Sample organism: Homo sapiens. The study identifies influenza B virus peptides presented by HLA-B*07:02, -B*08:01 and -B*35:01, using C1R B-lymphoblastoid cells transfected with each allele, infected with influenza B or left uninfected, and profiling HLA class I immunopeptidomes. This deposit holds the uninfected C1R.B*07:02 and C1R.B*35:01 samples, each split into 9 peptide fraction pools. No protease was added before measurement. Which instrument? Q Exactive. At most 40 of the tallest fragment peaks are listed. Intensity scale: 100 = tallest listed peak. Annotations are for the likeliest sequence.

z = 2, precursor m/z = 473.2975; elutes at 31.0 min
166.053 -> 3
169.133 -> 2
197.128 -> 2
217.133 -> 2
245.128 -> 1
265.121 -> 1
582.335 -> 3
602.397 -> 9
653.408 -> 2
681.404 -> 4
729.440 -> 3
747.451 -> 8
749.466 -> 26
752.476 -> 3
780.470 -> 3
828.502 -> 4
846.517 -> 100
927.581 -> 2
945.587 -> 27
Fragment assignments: y5 602.40, y6 +F 749.47, y7 +P 846.52, b2 +VP 197.13, b7 828.50, a2 169.13, precursor 945.59, int PF-CO 217.13, int PF 245.13, int PFKRLS 729.44
Candidate sequences:
* VPFKRLSV (99%)
Intensity explained: 85%; Bonds covered: 4 of 7; Neutral mass: 944.580 Da; Residues whose order the peaks leave open: K4-S7